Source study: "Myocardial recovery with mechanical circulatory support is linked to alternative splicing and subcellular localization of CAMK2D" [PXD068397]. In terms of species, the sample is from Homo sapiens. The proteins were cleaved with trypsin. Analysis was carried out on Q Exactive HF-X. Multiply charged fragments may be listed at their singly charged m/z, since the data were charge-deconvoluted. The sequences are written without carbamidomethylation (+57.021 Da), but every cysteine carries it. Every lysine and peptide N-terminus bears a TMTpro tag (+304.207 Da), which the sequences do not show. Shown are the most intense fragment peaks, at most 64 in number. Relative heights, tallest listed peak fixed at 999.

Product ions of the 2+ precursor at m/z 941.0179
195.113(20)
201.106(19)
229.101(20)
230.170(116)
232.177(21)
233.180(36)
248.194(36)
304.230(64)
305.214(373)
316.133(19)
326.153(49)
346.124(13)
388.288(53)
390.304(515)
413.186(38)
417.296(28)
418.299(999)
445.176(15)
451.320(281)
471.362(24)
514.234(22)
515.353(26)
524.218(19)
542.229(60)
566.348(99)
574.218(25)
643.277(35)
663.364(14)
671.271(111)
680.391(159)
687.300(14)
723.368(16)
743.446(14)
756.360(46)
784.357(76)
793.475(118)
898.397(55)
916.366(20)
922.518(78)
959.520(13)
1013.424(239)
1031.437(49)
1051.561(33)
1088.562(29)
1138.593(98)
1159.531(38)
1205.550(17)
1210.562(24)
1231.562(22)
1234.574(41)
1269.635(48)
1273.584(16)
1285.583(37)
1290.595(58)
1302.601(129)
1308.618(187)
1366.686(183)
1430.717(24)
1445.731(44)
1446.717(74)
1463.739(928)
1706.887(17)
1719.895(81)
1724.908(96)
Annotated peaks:
451.320 y1 +K
566.348 y2 +D
680.391 y3 +N
793.475 y4 +L
922.518 y5 +E
1051.561 y6 +E
1138.593 y7 +S
1269.635 y8 +M
1366.686 y9 +P
1463.739 y10 +P
418.299 b1 +L
515.353 b2 +P
743.446 b4 +PM
959.520 b6 +SE
1088.562 b7 +E
1430.717 b10 +LND
663.364 y3-NH3
1445.731 y10-H2O
1446.717 y10-NH3
723.368 y10-H2O^2
390.304 a1
195.113 internal PP
201.106 internal PM-CO
229.101 internal PM
316.133 internal PMS
326.153 internal PPM
346.124 internal SEE
413.186 internal PPMS
445.176 internal PMSE
542.229 internal PPMSE
574.218 internal PMSEE
671.271 internal PPMSEE
687.300 internal PMSEEL
305.214 tag ion
Top hit: LPPMSEELNDK [very strong]
Modifications: only the fixed ones; Theoretical neutral mass: 1880.0210 Da; Intensity explained: 73%; Cleavages seen: 10 of 10; Organism: Homo sapiens; Measured neutral mass: 1880.021 Da; Order not fixed by the main ion series: none